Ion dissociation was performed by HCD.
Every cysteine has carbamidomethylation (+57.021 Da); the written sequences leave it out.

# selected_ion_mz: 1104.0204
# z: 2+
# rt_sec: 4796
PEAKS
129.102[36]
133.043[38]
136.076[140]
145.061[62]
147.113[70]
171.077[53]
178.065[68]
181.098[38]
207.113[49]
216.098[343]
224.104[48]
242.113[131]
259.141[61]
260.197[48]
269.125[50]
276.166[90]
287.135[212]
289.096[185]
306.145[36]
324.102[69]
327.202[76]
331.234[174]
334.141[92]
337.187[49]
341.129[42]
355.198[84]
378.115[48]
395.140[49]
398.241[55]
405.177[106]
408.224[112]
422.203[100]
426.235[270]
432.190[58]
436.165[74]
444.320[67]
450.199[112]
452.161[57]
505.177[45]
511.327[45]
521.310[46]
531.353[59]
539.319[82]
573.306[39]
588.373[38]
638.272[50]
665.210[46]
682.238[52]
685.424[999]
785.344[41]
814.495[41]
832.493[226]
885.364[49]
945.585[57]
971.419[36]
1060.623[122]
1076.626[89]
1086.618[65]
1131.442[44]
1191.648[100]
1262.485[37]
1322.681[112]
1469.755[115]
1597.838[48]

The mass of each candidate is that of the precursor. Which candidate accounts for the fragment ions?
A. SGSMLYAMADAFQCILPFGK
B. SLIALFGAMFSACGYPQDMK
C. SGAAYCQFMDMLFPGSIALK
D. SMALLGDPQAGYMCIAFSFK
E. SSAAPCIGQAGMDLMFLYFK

C = SGAAYCQFMDMLFPGSIALK.

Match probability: 0.99
Marked peaks:
- y1, 147.113
- y2, 260.197
- y3, 331.234
- y4, 444.320
- y5, 531.353
- y6, 588.373
- y7, 685.424
- y8, 832.493
- y9, 945.585
- y10, 1076.626
- y11, 1191.648
- y12, 1322.681
- y13, 1469.755
- b2, 145.061
- b3, 216.098
- b4, 287.135
- b5, 450.199
- b8, 885.364
- y1-18, 129.102
- b4-18, 269.125
- b5-18, 432.190
- a4, 259.141
- a5, 422.203
- internal PGS-18, 224.104
- internal PGS, 242.113
- internal CQ, 289.096
- internal AAY, 306.145
- internal YC, 324.102
- internal PGSI, 355.198
- internal MDM, 378.115
- internal AYC, 395.140
- internal PGSIA, 426.235
- internal CQF, 436.165
- internal YCQ, 452.161
- internal PGSIAL, 539.319
- imm(C(cam)), 133.043
- imm(Y), 136.076